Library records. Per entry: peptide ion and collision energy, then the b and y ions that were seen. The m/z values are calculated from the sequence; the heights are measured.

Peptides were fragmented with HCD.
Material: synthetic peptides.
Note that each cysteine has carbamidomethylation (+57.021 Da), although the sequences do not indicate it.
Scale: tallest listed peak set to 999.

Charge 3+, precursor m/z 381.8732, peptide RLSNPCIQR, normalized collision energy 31
(175.1190, 498) = y(1), (270.1924, 112) = b(2), (284.6637, 116) = b(5)^2, (303.1775, 382) = y(2), (337.1761, 367) = y(5)^2, (357.2245, 180) = b(3), (416.2616, 731) = y(3), (471.2674, 999) = b(4), (568.3202, 49) = b(5), (576.2922, 830) = y(4),
(673.3450, 175) = y(5), (728.3508, 22) = b(6)

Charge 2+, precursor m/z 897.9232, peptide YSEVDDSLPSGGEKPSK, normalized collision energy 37
(147.1128, 53) = y(1), (234.1448, 114) = y(2), (251.1026, 177) = b(2), (331.1976, 343) = y(3), (380.1452, 197) = b(3), (443.7351, 32) = y(9)^2, (459.2926, 250) = y(4), (479.2137, 43) = b(4), (588.3351, 28) = y(5), (594.2406, 32) = b(5),
(645.3566, 50) = y(6), (702.3781, 93) = y(7), (709.2675, 10) = b(6), (789.4101, 112) = y(8), (796.2996, 12) = b(7), (886.4629, 999) = y(9), (999.5469, 88) = y(10), (1086.5790, 118) = y(11), (1201.6060, 95) = y(12), (1316.6328, 165) = y(13),
(1415.7013, 48) = y(14), (1544.7439, 8) = y(15)

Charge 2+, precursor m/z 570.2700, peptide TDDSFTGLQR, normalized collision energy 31
(175.1190, 241) = y(1), (217.0819, 543) = b(2), (303.1775, 140) = y(2), (332.1089, 354) = b(3), (419.1409, 161) = b(4), (473.2831, 538) = y(4), (574.3307, 999) = y(5), (721.3992, 568) = y(6), (808.4312, 559) = y(7), (923.4581, 847) = y(8),
(1038.4851, 140) = y(9)

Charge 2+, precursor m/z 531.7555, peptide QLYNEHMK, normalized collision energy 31
(147.1128, 241) = y(1), (242.1499, 113) = b(2), (278.1533, 351) = y(2), (329.6525, 44) = y(5)^2, (393.1825, 7) = b(6)^2, (405.2133, 32) = b(3), (411.1842, 308) = y(6)^2, (415.2122, 283) = y(3), (458.7027, 79) = b(7)^2, (467.7262, 44) = y(7)^2,
(544.2548, 215) = y(4), (658.2977, 505) = y(5), (785.3577, 22) = b(6), (821.3610, 999) = y(6), (916.3982, 55) = b(7), (934.4451, 123) = y(7)

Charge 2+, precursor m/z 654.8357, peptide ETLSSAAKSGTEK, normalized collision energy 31
(147.1128, 380) = y(1), (231.0975, 295) = b(2), (276.1554, 44) = y(2), (344.1816, 51) = b(3), (431.2137, 36) = b(4), (439.7325, 87) = y(9)^2, (483.2485, 292) = y(10)^2, (521.2566, 237) = y(5), (539.7906, 574) = y(11)^2, (590.3144, 191) = y(12)^2,
(649.3515, 265) = y(6), (720.3887, 404) = y(7), (791.4258, 336) = y(8), (878.4578, 634) = y(9), (965.4898, 999) = y(10), (1078.5739, 314) = y(11)

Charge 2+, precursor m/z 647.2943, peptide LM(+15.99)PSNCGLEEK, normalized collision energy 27
(147.1128, 17) = y(1), (261.1267, 305) = b(2), (276.1554, 13) = y(2), (405.1980, 10) = y(3), (517.2346, 372) = y(9)^2, (559.2545, 10) = b(5), (575.3035, 13) = y(5), (590.7523, 55) = y(10)^2, (735.3342, 17) = y(6), (849.3771, 23) = y(7),
(936.4091, 32) = y(8), (1033.4619, 999) = y(9)

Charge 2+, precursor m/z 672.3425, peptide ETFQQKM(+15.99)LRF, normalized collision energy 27
(166.0863, 55) = y(1), (231.0975, 190) = b(2), (322.1874, 208) = y(2), (378.1660, 47) = b(3), (435.2714, 199) = y(3), (483.7631, 195) = y(7)^2, (506.2245, 129) = b(4), (557.2973, 999) = y(8)^2, (582.3068, 368) = y(4), (589.8030, 581) = b(9)^2,
(607.8212, 579) = y(9)^2, (634.2831, 98) = b(5), (710.4018, 455) = y(5), (762.3781, 38) = b(6), (838.4604, 621) = y(6), (909.4135, 38) = b(7), (966.5189, 416) = y(7), (1022.4976, 62) = b(8), (1113.5874, 202) = y(8)